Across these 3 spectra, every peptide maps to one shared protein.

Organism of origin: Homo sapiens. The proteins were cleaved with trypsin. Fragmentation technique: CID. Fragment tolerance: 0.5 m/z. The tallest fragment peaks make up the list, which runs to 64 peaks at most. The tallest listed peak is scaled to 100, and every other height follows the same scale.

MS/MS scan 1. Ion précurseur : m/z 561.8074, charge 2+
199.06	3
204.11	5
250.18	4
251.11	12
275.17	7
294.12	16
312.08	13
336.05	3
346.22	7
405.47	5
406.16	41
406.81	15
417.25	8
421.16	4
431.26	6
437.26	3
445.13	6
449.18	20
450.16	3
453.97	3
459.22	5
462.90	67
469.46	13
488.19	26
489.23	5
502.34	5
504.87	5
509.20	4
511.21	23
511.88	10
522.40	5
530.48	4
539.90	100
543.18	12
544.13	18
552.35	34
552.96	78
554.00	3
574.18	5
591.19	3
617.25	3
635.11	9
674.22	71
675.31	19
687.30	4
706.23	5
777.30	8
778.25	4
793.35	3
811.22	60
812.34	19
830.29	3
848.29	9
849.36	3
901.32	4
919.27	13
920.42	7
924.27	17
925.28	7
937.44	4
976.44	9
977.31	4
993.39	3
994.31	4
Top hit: TPLHWAAAAGK (confidence 0.99)
Fragment annotation: 199.06 is b2; 204.11 is y2; 275.17 is y3; 294.12 is b3-H2O; 312.08 is b3; 346.22 is y4; 406.16 is y8^2; 417.25 is y5; 421.16 is a4; 449.18 is b4; 450.16 is b4 M+1; 462.90 is y9^2; 488.19 is y6; 489.23 is y6 M+1; 511.21 is y10^2; 552.96 is prec-H2O^2; 617.25 is b5-H2O; 635.11 is b5; 674.22 is y7; 675.31 is y7 M+1; 706.23 is b6; 777.30 is b7; 778.25 is b7 M+1; 811.22 is y8; 812.34 is y8 M+1; 830.29 is b8-H2O; 848.29 is b8; 849.36 is b8 M+1; 901.32 is b9-H2O; 919.27 is b9; 920.42 is b9 M+1; 924.27 is y9; 925.28 is y9 M+1; 976.44 is b10; 977.31 is b10 M+1

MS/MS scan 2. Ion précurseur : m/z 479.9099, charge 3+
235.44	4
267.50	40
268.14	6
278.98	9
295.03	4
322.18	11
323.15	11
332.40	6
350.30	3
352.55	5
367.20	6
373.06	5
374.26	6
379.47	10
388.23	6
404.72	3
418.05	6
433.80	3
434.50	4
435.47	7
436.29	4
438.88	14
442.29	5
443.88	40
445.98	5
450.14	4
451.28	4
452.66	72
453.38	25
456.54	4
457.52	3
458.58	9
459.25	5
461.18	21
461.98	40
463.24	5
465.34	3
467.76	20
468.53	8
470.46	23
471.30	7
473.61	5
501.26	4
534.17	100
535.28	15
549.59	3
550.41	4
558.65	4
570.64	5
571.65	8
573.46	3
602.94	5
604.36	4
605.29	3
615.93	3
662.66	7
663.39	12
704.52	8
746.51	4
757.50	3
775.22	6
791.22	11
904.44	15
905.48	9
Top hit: LPLHAATAEPDM(+15.99)R (confidence 0.99)
Fragment annotation: 267.50 is y4^2; 322.18 is y2; 379.47 is b8-H2O^2; 388.23 is b8^2; 443.88 is b9-H2O^2; 452.66 is b9^2; 461.18 is b4; 534.17 is y4; 535.28 is y4 M+1; 663.39 is y5; 704.52 is b7; 904.44 is b9; 905.48 is b9 M+1

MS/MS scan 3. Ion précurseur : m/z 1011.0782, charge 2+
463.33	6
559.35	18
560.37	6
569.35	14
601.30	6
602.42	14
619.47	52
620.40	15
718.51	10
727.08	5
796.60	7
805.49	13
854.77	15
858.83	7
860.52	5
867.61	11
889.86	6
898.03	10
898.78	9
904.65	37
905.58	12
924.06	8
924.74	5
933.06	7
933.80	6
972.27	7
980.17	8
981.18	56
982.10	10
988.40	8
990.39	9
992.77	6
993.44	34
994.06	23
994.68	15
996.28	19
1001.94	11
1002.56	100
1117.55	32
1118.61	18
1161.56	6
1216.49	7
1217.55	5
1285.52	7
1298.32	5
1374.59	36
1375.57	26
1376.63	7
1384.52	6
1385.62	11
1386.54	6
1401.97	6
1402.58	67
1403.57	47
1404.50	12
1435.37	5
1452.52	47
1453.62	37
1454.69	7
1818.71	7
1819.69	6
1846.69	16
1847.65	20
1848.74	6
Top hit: LLSVRPGHQEVSVPPHLR (confidence 0.99)
Fragment annotation: 559.35 is b10^2; 569.35 is b5; 601.30 is y5-H2O; 602.42 is y5-NH3; 619.47 is y5; 620.40 is y5 M+1; 718.51 is y6; 727.08 is y13^2; 805.49 is y7; 854.77 is y15^2; 860.52 is b8; 867.61 is b16^2; 898.03 is y16^2; 904.65 is y8; 905.58 is y8 M+1; 924.06 is b17^2; 988.40 is b9; 1001.94 is prec-H2O^2; 1117.55 is b10; 1118.61 is b10 M+1; 1161.56 is y10; 1216.49 is b11; 1217.55 is b11 M+1; 1285.52 is b12-H2O; 1385.62 is b13-NH3; 1386.54 is b13-NH3 M+1; 1402.58 is b13; 1403.57 is b13 M+1; 1452.52 is y13; 1453.62 is y13 M+1

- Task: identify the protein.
  Ankyrin repeat domain-containing protein 55 (ANKRD55, Q3KP44).

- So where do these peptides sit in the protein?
  LPLHAATAEPDMR (129-141), TPLHWAAAAGK (267-277), LLSVRPGHQEVSVPPHLR (519-536).

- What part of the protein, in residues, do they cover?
  Of the 614 residues in the protein, the peptides cover 42, or 7%.